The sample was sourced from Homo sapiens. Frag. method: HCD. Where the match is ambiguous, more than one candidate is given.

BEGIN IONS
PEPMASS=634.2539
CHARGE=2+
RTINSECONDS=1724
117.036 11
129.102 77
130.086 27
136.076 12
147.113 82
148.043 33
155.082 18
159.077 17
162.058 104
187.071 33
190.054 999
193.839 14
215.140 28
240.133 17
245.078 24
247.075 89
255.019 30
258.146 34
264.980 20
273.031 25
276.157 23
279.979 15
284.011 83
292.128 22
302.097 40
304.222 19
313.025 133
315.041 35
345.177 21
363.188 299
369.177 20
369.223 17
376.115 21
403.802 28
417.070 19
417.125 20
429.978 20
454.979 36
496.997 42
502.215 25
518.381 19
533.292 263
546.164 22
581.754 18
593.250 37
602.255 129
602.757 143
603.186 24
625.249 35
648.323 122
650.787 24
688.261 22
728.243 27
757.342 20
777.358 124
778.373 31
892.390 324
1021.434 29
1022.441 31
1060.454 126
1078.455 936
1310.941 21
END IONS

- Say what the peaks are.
  147.113 (y1), 276.157 (y2), 363.188 (y3), 533.292 (y5), 648.323 (y6), 777.358 (y7), 892.390 (y8), 1021.434 (y9), 1078.455 (y10), 190.054 (b1), 247.075 (b2), 376.115 (b3), 129.102 (y1-H2O), 130.086 (y1-NH3), 258.146 (y2-H2O), 345.177 (y3-H2O), 502.215 (y9-H2O^2+), 1060.454 (y10-H2O), 728.243 (b7-CH4SO), 162.058 (a1), 602.255 (p-CH4SO^2+), 625.249 (p-H2O^2+), 159.077 (internal GE-CO), 187.071 (internal GE), 245.078 (internal ED), 302.097 (internal GED), 417.125 (internal DEDG), 602.757 (p-CH4SO^2+ M+1), 1022.441 (y9 M+1)

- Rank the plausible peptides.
  (+42.01)-M(+15.99)GEDEDGLSEK
Confidence in the match: almost certain

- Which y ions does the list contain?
  y1, y2, y3, y5, y6, y7, y8, y9 and y10.

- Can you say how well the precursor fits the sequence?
  Error in ppm: +0.8 (calculated m/z 634.2534).

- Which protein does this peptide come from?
  Inactive phospholipase D5 (PLD5, Q8N7P1), residues 92 to 102.

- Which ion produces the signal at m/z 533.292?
  The signal at m/z 533.292 corresponds to y5, namely the last 5 residues (GLSEK), charge 1+.